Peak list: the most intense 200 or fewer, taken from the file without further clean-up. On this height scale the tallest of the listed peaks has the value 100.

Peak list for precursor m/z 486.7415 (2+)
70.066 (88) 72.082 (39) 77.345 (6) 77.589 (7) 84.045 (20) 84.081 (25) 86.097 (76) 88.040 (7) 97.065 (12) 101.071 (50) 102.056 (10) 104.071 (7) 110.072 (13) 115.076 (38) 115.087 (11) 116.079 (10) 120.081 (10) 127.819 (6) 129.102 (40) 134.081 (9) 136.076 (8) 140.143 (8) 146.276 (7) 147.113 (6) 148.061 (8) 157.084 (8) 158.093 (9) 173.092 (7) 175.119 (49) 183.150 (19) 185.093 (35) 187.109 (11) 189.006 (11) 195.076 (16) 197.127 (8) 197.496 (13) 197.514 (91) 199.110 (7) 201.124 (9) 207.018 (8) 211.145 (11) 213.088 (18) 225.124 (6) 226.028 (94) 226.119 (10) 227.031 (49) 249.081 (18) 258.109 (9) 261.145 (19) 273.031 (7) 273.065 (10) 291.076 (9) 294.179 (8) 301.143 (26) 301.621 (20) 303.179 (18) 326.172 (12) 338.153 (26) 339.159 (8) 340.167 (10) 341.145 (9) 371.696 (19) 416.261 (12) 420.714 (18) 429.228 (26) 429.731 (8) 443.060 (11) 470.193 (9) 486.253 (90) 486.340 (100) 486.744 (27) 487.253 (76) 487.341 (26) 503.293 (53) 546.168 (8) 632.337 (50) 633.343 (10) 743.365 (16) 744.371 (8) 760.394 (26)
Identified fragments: 175.119: y(1) +R, 303.179: y(2) +Q, 416.261: y(3) +I, 503.293: y(4) +S, 632.337: y(5) +E, 760.394: y(6) +Q, 213.088: b(2) +(pyro)-QT, 341.145: b(3) +Q, 470.193: b(4) +E, 158.093: y(1)-NH3, 743.365: y(6)-NH3, 371.696: y(6)-H2O++, 195.076: b(2)-H2O, 84.045: a(1), 185.093: a(2), 486.744: precursor++, 86.097: Imm-L/I, 101.071: Imm-Q, 102.056: Imm-E, 633.343: y(5) M+1, 744.371: y(6)-NH3 M+1
Assignment: (pyro)-QTQESIQR
Confidence: very high, 99%
Modifications: cyclisation to pyroglutamate on the N-terminus
Elemental formula: C39H65N13O16
Theoretical neutral mass: 971.4672 Da
Intensity explained: 30%
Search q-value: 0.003

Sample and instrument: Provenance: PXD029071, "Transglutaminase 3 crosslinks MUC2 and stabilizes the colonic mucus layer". This sample is of Mus musculus origin. Sample conditions: strain: C57BL/6N; material: colonic mucus, MUC2 gel band; genotype: wild type. Proteins were subjected to digestion with trypsin. For these measurements the instrument was Q Exactive HF and fragmentation was done by HCD.